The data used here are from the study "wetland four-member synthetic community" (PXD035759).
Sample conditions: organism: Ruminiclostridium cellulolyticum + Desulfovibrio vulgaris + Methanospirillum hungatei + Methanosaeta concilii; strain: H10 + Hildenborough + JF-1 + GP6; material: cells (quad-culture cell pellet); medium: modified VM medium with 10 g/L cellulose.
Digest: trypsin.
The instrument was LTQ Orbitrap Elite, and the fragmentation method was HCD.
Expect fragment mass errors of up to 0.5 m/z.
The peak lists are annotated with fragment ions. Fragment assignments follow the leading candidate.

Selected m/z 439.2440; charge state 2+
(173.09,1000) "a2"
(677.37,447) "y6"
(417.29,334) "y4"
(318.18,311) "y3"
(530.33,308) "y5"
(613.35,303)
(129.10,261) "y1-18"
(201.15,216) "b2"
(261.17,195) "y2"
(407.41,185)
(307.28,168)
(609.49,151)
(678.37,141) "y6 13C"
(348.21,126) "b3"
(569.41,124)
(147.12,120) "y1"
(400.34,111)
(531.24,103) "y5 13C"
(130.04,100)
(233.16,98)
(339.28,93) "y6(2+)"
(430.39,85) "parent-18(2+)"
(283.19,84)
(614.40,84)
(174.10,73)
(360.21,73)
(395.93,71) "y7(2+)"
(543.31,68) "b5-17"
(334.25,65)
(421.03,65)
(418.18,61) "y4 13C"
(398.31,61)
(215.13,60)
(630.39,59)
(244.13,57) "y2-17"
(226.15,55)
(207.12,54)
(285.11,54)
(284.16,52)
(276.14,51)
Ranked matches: {"SLM[+15.9949]IVGNK": 0.99}
Modified residues: oxidation on M3; Chemical formula: C37H68N10O12S; Calculated monoisotopic mass: 876.4739 Da; Intensity explained: 65%; Bond coverage: 7 of 7; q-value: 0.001; Protein: Peptidase S74 domain-containing protein (Ccel_1515, B8I241); Protein's organism: Ruminiclostridium cellulolyticum